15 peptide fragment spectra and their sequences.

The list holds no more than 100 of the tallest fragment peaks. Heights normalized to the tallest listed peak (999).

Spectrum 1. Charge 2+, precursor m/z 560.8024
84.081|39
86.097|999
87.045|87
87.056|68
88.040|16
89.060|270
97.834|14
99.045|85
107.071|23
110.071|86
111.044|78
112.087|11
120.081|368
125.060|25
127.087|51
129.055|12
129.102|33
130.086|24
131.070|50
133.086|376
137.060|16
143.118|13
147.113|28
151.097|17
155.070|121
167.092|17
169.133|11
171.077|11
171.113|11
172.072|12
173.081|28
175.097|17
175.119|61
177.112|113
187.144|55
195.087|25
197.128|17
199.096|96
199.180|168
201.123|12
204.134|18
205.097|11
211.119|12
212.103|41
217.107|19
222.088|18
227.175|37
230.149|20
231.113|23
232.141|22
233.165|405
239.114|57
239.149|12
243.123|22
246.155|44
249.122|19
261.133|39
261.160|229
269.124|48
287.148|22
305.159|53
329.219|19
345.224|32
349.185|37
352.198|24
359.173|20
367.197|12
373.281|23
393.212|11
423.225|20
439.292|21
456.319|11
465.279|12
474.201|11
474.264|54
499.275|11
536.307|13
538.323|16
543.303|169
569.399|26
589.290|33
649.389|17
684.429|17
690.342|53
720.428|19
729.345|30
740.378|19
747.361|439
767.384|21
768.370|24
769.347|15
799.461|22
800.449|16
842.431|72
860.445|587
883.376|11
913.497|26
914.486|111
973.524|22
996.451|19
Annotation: 175.119 y1; 232.141 y2; 345.224 y3; 474.264 y4; 589.290 y5; 690.342 y6; 747.361 y7; 860.445 y8; 973.524 y9; 261.160 b2; 729.345 y7-H2O; 842.431 y8-H2O; 233.165 a2; 143.118 int(LG-CO); 171.113 int(LG); 199.180 int(LL-CO); 227.175 int(LL); 86.097 imm(L/I); 88.040 imm(D); 112.087 imm(R-NH3); 120.081 imm(F)
Proposed peptides:
* FLLGTDELGR (high)

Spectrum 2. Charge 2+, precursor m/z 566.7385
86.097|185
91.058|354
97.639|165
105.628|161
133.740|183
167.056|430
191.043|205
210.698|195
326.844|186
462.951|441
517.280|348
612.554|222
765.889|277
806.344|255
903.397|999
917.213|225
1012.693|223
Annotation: 517.280 y5; 806.344 y7; 903.397 y8
Proposed peptides:
* NDPEC(cam)GDAVR (fairly high)

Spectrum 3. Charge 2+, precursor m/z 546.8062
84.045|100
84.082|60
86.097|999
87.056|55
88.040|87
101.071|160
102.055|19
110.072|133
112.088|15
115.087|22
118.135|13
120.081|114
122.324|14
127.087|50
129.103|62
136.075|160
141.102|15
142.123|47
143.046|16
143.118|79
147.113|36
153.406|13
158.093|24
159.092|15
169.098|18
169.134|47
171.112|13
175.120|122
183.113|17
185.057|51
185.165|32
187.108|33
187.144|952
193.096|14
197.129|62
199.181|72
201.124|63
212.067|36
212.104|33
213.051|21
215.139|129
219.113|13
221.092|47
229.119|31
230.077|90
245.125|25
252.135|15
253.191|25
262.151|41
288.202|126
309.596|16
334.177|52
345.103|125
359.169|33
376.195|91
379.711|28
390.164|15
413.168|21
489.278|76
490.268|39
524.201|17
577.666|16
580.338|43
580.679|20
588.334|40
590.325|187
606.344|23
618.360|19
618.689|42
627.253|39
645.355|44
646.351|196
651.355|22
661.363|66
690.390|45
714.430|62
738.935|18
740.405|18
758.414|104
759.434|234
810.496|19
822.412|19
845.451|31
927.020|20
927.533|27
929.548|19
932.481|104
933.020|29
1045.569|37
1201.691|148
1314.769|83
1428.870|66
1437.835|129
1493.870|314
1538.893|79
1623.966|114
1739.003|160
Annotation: 175.120 y1; 288.202 y2; 490.268 y4; 646.351 y6; 759.434 y7; 929.548 y9; 221.092 b2; 334.177 b3; 690.390 b7; 158.093 y1-NH3; 193.096 a2; 86.097 imm(L/I); 88.040 imm(D); 112.088 imm(R-NH3); 136.075 imm(Y)
Proposed peptides:
* YGILGVSDIR (high)

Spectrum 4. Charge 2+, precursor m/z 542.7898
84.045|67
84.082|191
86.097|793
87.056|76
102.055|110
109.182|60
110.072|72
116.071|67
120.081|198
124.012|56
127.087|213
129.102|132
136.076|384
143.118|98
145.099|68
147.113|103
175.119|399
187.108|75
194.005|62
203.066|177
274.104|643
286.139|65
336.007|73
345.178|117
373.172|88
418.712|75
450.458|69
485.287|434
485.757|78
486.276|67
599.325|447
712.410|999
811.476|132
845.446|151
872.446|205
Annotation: 175.119 y1; 485.287 y5; 599.325 y6; 712.410 y7; 811.476 y8; 203.066 b2; 274.104 b3; 373.172 b4; 345.178 a4; 286.139 int(DAV); 86.097 imm(L/I); 87.056 imm(N)
Proposed peptides:
* SDAVLNPGGVR (high)

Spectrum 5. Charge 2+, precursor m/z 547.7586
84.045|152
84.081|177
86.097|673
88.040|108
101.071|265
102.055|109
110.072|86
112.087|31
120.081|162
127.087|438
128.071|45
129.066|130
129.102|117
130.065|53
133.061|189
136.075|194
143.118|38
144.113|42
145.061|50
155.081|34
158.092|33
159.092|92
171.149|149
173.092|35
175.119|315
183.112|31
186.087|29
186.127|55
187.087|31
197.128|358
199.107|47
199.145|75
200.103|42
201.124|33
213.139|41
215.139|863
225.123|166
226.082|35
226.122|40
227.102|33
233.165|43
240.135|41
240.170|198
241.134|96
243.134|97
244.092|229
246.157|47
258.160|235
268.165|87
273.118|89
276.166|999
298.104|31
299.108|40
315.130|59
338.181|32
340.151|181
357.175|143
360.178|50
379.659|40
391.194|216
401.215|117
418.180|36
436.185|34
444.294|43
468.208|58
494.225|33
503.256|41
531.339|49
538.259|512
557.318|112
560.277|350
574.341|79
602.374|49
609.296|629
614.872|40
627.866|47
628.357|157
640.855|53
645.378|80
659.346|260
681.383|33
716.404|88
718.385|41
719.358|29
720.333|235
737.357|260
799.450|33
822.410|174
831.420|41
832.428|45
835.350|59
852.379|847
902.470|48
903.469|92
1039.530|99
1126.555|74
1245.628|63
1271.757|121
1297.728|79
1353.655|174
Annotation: 175.119 y1; 276.166 y2; 391.194 y3; 538.259 y4; 609.296 y5; 737.357 y6; 852.379 y7; 243.134 b2; 158.092 y1-NH3; 258.160 y2-H2O; 720.333 y6-NH3; 360.178 y6-H2O^2+; 835.350 y7-NH3; 418.180 y7-NH3^2+; 225.123 b2-H2O; 340.151 b3-H2O; 468.208 b4-H2O; 102.055 a1; 215.139 a2; 200.103 int(QA); 244.092 int(DQ); 315.130 int(DQA); 357.175 int(IDQ); 84.045 imm(E-H2O); 86.097 imm(L/I); 88.040 imm(D); 101.071 imm(Q); 112.087 imm(R-NH3); 120.081 imm(F)
Proposed peptides:
* EIDQAFDTR (high)

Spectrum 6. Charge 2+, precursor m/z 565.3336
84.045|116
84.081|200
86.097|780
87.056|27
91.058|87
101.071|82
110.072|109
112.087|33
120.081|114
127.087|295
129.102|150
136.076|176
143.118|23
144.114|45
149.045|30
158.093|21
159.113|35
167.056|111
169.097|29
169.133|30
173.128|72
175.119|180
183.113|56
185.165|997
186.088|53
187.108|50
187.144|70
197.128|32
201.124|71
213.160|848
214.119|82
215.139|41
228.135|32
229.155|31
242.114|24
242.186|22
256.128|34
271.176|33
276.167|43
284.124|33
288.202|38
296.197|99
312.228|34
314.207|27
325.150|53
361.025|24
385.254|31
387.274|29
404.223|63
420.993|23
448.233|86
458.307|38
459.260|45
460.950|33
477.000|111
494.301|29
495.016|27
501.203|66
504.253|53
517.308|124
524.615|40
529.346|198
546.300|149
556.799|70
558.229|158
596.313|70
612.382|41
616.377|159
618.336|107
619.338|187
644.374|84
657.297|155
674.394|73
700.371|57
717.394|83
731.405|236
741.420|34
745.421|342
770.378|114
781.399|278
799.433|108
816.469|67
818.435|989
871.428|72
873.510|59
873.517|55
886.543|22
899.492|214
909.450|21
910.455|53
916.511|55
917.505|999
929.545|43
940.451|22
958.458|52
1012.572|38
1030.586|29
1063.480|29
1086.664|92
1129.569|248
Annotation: 175.119 y1; 288.202 y2; 387.274 y3; 458.307 y4; 529.346 y5; 644.374 y6; 731.405 y7; 818.435 y8; 917.505 y9; 459.260 y9^2+; 1030.586 y10; 213.160 b2; 312.228 b3; 158.093 y1-NH3; 271.176 y2-NH3; 899.492 y9-H2O; 1012.572 y10-H2O; 185.165 a2; 159.113 int(VS-CO); 169.097 int(VS-H2O); 187.108 int(VS); 86.097 imm(L/I); 112.087 imm(R-NH3)
Proposed peptides:
* VLVSSDAAVIR (high)

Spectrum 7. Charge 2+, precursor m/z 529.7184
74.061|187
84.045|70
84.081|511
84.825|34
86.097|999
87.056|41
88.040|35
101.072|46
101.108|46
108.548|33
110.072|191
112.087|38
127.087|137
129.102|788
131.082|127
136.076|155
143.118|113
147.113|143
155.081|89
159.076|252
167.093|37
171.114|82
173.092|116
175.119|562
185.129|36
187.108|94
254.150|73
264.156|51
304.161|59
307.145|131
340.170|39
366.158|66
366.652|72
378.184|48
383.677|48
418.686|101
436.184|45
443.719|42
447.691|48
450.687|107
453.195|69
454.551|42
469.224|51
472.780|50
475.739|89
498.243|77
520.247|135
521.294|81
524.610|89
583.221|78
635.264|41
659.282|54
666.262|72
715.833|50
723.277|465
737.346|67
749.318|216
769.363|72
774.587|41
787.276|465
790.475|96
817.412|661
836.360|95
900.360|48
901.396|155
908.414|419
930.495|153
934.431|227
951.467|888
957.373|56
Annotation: 147.113 y1; 307.145 y2; 436.184 y3; 583.221 y4; 787.276 y6; 900.360 y7; 450.687 y7^2+; 957.373 y8; 159.076 b2; 129.102 y1-H2O; 666.262 y5-CH4SO; 723.277 y6-CH4SO; 836.360 y7-CH4SO; 418.686 y7-CH4SO^2+; 254.150 b3-H2O; 74.061 a1; 131.082 a2; 84.045 imm(E-H2O); 84.081 imm(K-NH3); 86.097 imm(L/I); 101.108 imm(K)
Proposed peptides:
* TGLGM(ox)M(ox)EC(cam)K (high)

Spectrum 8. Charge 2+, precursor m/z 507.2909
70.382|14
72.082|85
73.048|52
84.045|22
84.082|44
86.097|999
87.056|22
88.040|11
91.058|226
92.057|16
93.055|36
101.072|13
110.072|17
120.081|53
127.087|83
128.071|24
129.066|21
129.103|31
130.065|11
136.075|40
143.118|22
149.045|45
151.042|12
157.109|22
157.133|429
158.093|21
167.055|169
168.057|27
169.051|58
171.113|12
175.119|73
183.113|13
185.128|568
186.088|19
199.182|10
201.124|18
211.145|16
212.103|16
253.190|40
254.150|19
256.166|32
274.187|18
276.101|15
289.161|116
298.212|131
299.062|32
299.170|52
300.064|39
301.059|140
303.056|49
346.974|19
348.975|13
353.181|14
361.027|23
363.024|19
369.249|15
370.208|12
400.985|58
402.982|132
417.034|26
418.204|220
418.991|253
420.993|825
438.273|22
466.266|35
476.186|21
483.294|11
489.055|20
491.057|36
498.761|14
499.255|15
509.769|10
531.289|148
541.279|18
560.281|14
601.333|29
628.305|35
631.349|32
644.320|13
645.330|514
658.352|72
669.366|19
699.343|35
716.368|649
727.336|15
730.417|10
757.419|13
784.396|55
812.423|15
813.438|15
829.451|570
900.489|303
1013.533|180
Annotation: 175.119 y1; 289.161 y3; 418.204 y4; 531.289 y5; 645.330 y6; 716.368 y7; 829.451 y8; 900.489 y9; 185.128 b2; 298.212 b3; 369.249 b4; 483.294 b5; 157.109 y1-H2O; 158.093 y1-NH3; 628.305 y6-NH3; 699.343 y7-NH3; 812.423 y8-NH3; 466.266 b5-NH3; 157.133 a2; 186.088 int(AN); 256.166 int(ALA); 299.170 int(LAN); 370.208 int(ALAN); 84.045 imm(E-H2O); 86.097 imm(L/I); 87.056 imm(N)
Proposed peptides:
* IALANLEGGR (high)

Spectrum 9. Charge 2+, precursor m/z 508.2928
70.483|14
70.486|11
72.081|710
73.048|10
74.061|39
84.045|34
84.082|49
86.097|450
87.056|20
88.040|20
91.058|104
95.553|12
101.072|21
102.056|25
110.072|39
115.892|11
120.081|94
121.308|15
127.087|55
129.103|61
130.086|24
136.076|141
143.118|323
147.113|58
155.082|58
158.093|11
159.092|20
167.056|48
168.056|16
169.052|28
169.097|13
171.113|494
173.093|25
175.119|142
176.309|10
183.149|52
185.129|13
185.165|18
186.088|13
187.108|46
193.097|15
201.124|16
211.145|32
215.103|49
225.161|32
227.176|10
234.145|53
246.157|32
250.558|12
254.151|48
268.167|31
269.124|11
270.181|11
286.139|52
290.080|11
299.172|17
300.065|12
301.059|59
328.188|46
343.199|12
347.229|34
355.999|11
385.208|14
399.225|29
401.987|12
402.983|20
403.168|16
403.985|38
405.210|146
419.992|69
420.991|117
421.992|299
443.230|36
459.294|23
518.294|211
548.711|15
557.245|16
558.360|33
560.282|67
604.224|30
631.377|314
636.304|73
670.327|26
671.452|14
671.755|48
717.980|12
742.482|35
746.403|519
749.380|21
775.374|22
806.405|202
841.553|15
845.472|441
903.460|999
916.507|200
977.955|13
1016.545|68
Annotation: 175.119 y1; 405.210 y3; 518.294 y4; 631.377 y5; 746.403 y6; 845.472 y7; 916.507 y8; 171.113 b2; 270.181 b3; 385.208 b4; 158.093 y1-NH3; 143.118 a2; 187.108 int(VD-CO); 215.103 int(VD); 227.176 int(LI); 286.139 int(AVD); 328.188 int(VDL); 399.225 int(AVDL); 72.081 imm(V); 74.061 imm(T); 84.045 imm(E-H2O); 86.097 imm(L/I); 88.040 imm(D); 102.056 imm(E)
Proposed peptides:
* VAVDLITER (high)

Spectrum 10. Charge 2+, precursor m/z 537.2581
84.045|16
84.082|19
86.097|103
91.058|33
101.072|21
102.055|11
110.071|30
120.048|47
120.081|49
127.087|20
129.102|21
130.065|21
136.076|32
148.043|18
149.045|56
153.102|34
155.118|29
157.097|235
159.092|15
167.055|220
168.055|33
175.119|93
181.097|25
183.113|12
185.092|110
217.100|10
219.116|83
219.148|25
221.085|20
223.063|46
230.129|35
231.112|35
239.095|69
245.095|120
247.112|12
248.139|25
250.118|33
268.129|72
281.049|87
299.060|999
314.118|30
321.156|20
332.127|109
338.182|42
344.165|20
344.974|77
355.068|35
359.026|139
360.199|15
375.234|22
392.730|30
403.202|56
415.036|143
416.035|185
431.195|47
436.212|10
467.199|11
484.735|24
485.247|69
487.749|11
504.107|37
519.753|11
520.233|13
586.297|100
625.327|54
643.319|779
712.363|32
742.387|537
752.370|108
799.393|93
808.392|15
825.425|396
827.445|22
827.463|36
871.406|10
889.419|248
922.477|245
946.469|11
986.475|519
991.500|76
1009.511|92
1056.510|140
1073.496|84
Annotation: 175.119 y1; 338.182 y2; 485.247 y3; 586.297 y4; 643.319 y5; 742.387 y6; 889.419 y7; 986.475 y8; 185.092 b2; 332.127 b3; 431.195 b4; 321.156 y2-NH3; 825.425 y7-CH4SO; 871.406 y7-H2O; 436.212 y7-H2O^2+; 922.477 y8-CH4SO; 484.735 y8-H2O^2+; 268.129 b3-CH4SO; 314.118 b3-H2O; 157.097 a2; 403.202 a4; 344.165 int(PM(ox)V); 120.081 imm(F); 136.076 imm(Y)
Proposed peptides:
* SPM(ox)VGTFYR (high)

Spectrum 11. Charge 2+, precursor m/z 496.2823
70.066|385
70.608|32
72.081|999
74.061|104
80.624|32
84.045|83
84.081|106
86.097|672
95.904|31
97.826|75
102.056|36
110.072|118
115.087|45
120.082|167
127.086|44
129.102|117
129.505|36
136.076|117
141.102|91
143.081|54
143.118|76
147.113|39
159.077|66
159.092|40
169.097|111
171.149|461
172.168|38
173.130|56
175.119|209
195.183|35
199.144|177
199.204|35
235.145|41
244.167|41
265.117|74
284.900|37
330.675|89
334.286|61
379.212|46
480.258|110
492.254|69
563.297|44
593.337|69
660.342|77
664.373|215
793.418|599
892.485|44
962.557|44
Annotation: 175.119 y1; 379.212 y3; 480.258 y4; 593.337 y5; 664.373 y6; 793.418 y7; 892.485 y8; 199.144 b2; 171.149 a2; 159.077 int(TG); 72.081 imm(V); 74.061 imm(T); 84.045 imm(E-H2O); 86.097 imm(L/I); 102.056 imm(E); 120.082 imm(F)
Proposed peptides:
* VVEAITGFR (high)

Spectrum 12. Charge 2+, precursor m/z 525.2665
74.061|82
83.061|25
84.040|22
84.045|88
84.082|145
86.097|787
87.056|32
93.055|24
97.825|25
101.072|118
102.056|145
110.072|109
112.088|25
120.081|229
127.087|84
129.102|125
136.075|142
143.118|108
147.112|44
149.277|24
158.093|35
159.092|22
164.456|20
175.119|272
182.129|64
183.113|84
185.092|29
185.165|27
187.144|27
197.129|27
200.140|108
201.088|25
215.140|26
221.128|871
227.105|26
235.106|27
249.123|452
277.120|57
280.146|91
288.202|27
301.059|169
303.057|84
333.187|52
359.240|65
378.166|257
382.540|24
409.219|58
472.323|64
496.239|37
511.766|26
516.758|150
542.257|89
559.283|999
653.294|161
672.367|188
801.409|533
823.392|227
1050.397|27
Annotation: 175.119 y1; 333.187 y3; 559.283 y5; 280.146 y5^2+; 672.367 y6; 801.409 y7; 249.123 b2; 378.166 b3; 158.093 y1-NH3; 542.257 y5-NH3; 74.061 a1; 221.128 a2; 516.758 parent-NH3^2+; 201.088 int(EA); 277.120 int(FE); 84.045 imm(E-H2O); 86.097 imm(L/I); 102.056 imm(E); 112.088 imm(R-NH3); 120.081 imm(F)
Proposed peptides:
* TFEIPEASR (high)

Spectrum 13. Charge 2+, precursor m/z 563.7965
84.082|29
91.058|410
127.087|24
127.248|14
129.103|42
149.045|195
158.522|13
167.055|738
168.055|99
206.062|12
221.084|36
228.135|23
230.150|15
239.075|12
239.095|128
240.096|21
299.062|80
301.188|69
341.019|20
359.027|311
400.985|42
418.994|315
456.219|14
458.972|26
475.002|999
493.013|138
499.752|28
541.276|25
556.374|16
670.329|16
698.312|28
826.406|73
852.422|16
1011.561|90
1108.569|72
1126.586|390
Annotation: 301.188 y3; 1011.561 y9; 698.312 b6; 826.406 b7; 129.103 y1-H2O; 1126.586 parent; 84.082 imm(K-NH3)
Proposed peptides:
* DAREPEKPGK (fairly high)

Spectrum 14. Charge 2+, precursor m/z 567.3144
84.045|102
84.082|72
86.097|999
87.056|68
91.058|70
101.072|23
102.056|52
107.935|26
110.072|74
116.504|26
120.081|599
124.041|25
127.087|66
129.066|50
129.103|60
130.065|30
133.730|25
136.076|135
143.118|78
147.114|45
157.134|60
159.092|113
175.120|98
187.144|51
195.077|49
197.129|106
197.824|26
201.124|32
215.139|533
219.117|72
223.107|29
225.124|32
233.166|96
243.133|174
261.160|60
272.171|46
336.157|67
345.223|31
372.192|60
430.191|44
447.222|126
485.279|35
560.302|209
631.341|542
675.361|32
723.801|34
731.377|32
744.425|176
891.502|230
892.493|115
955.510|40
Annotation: 147.114 y1; 447.222 y4; 560.302 y5; 631.341 y6; 744.425 y7; 891.502 y8; 243.133 b2; 129.103 y1-H2O; 430.191 y4-NH3; 225.124 b2-H2O; 372.192 b3-H2O; 485.279 b4-H2O; 102.056 a1; 215.139 a2; 233.166 int(IF-CO); 261.160 int(IF); 84.045 imm(E-H2O); 84.082 imm(K-NH3); 86.097 imm(L/I); 87.056 imm(N); 120.081 imm(F)
Proposed peptides:
* EIFLALNADK (high)

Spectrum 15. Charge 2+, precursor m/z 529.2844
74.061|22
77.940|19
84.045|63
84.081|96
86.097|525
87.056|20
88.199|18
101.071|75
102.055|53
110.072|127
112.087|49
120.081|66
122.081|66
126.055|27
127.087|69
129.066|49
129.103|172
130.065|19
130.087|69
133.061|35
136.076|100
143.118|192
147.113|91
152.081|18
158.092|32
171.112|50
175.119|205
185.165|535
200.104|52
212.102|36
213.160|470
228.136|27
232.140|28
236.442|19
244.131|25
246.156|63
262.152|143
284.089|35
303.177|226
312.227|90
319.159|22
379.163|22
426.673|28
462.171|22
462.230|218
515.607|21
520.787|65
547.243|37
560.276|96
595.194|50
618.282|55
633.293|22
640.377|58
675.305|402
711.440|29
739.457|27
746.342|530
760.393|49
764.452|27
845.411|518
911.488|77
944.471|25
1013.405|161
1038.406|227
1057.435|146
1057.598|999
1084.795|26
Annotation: 175.119 y1; 303.177 y2; 547.243 y4; 618.282 y5; 675.305 y6; 746.342 y7; 845.411 y8; 944.471 y9; 213.160 b2; 312.227 b3; 158.092 y1-NH3; 185.165 a2; 129.066 int(AG); 143.118 int(VA-CO); 171.112 int(VA); 200.104 int(AGA); 228.136 int(VAG); 84.045 imm(E-H2O); 86.097 imm(L/I); 101.071 imm(Q); 102.055 imm(E); 112.087 imm(R-NH3)
Proposed peptides:
* LVVAGAEDQR (high)

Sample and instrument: Species sampled: Pseudomonas aeruginosa BWHPSA046. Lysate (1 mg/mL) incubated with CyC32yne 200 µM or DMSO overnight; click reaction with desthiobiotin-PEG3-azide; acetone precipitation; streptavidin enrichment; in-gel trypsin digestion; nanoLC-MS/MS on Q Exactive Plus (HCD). Peptides were produced with trypsin as the protease. Measured on Q Exactive Plus. The software merged each recognised isotope cluster into one peak at charge 1.